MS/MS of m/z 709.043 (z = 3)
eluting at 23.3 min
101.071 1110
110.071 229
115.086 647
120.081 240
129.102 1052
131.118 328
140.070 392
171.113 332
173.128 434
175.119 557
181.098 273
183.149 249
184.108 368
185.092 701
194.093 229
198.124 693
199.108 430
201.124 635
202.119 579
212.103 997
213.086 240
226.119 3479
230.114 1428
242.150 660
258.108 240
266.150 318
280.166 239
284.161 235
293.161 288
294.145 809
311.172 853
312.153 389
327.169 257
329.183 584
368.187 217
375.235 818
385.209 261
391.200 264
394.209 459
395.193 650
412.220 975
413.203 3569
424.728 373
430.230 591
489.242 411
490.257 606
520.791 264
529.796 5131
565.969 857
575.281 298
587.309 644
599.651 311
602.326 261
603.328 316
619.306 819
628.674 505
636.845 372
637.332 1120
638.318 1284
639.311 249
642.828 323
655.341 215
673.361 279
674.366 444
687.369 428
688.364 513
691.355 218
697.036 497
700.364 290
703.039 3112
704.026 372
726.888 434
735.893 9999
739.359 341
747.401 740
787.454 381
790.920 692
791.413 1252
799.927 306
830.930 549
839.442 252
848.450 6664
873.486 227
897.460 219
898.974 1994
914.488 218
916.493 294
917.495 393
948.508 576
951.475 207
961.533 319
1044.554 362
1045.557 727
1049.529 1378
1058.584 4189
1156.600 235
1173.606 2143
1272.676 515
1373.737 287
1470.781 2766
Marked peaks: 101.071 (a1) | 171.113 (int. TP-CO) | 173.128 (int. TV-CO) | 175.119 (y1) | 181.098 (int. TP-H2O) | 198.124 (int. PQ-CO) | 199.108 (int. TP) | 201.124 (int. TV) | 202.119 (a2) | 212.103 (b2-H2O) | 213.086 (b2-NH3) | 226.119 (int. PQ) | 230.114 (b2) | 311.172 (b3-H2O) | 312.153 (b3-NH3) | 327.169 (int. TPQ) | 329.183 (b3) | 375.235 (y3) | 412.220 (b4-H2O) | 413.203 (b4-NH3) | 424.728 (y7^2) | 430.230 (b4) | 520.791 (y9-H2O^2) | 529.796 (y9^2) | 587.309 (y10^2) | 599.651 (y16^3) | 619.306 (y5) | 636.845 (y11^2) | 637.332 (b6-H2O) | 638.318 (b6-NH3) | 655.341 (b6) | 687.369 (y12^2) | 703.039 (prec-H2O^3) | 726.888 (y13-H2O^2) | 735.893 (y13^2) | 747.401 (y6) | 790.920 (y14-H2O^2) | 791.413 (y14-NH3^2) | 799.927 (y14^2) | 839.442 (y15-H2O^2) | 848.450 (y7) | 898.974 (y16^2) | 948.508 (y17^2) | 961.533 (y8) | 1049.529 (b10-H2O) | 1058.584 (y9) | 1173.606 (y10) | 1272.676 (y11) | 1373.737 (y12) | 1470.781 (y13)
Proposed sequence: QTVTPQPTVDPLTKEDISR
P(correct): 99%
Intensity explained: 78%
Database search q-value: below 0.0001
Taxon: Akkermansia muciniphila
Precursor neutral mass: 2124.107 Da

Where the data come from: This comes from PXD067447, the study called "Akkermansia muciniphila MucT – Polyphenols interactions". The material is from Akkermansia muciniphila ATCC BAA-835. Experimental condition: strain: MucT (ATCC BAA-835); material: cells; medium: basal medium; treatment: vehicle control; time: 21 h. Proteolytic enzyme: trypsin. MS instrument: Orbitrap Exploris 480 | fragmentation: HCD.